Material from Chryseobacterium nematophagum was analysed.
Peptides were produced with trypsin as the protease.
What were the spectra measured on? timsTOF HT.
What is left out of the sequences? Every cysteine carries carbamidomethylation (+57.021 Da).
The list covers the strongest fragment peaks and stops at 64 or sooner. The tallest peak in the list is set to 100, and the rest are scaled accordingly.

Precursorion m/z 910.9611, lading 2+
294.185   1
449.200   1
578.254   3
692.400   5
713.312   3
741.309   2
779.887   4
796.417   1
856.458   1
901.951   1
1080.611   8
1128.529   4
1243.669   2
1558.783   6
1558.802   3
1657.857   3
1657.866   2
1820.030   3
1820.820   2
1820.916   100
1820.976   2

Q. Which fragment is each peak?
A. y2+ +FK = 294.185 | y6+ = 692.400 | y9+ +PKY = 1080.611 | y10+ +Y = 1243.669 | y13+ +GEE = 1558.783 | y13++ = 779.887 | y14+ +V = 1657.857 | b4+ = 449.200 | b5+ +E = 578.254 | b6+ +Y = 741.309 | a6+ = 713.312 | parent-H2O++ = 901.951 | parent+ = 1820.916

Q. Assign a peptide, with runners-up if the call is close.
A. YVGEEYPKYPSTLFK
Match probability: 0.99

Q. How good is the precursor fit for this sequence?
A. From the calculated m/z, 910.9589, an error of +2.4 ppm follows.

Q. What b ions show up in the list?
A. b4, b5 and b6.

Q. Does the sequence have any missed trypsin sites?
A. Yes, 1: after K8.

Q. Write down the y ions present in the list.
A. y2, y6, y9, y10, y13 and y14.